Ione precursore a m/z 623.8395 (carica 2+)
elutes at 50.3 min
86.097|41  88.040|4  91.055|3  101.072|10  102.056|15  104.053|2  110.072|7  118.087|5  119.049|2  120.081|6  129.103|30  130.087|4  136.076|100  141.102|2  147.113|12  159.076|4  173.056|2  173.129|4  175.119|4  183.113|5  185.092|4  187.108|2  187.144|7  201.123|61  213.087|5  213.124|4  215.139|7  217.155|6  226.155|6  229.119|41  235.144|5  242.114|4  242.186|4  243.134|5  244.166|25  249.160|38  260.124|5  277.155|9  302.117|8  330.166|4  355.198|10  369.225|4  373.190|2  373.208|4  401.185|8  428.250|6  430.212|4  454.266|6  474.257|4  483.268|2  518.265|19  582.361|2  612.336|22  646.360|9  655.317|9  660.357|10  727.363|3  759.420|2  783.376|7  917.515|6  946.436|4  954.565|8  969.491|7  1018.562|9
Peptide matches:
  VETGTLKPGM[Oxidation]VV: low
  VETGTLKP[Oxidation]GMVV: low
The fragments leave the site open.
Annotated peaks, taking the likeliest candidate:
118.087,y1+ +V
217.155,y2+ +V
518.265,y5+ +PGM[Oxidation]
646.360,y6+ +K
917.515,y9+ +GTL
1018.562,y10+ +T
229.119,b2+ +VE
330.166,b3+ +T
454.266,y5-CH4SO+
582.361,y6-CH4SO+
954.565,y10-CH4SO+
201.123,a2+
242.114,int(TGT-H2O)
260.124,int(TGT)
302.117,int(PGM[Oxidation])
373.208,int(TGTL)
401.185,int(PGM[Oxidation]V)
430.212,int(KPGM[Oxidation])
86.097,imm L/I
102.056,imm E
104.053,imm M

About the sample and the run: The peptides come from proteins digested with trypsin. Tandem mass spectra were obtained on Q Exactive.